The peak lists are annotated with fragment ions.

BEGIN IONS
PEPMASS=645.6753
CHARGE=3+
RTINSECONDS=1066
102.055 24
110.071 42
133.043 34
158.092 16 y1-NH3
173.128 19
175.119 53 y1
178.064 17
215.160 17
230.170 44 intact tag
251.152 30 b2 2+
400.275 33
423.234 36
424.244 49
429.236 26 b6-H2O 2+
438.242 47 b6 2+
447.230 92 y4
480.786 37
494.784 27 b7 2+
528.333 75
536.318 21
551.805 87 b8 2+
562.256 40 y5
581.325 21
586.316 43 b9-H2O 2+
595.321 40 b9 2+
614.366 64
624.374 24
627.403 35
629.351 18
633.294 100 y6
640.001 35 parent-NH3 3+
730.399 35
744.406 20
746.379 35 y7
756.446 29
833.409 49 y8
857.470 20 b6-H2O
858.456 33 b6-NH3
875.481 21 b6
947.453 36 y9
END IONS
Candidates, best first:
#1 (+229.16)-RDISSSLNSLADSNAR (almost certain)
Chemical formula: C75[13C]4H136N25[15N]O30
Precursor mass error: +1.1 ppm
From protein: Metastasis associated 1 family member 2 (MTA2, A0A8V0XCH4)
Precursor neutral mass: 1934.004 Da
Residues the ladder does not order: R1-D2, I3-S6, S13-A15

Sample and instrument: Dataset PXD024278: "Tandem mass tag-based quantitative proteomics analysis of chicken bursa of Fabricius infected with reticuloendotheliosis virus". Sample origin: Gallus gallus. Conditions of this sample: strain: specific-pathogen-free chicken; material: bursa of Fabricius; fraction: 5. The digest was prepared with trypsin. Measured on Q Exactive Plus (HCD).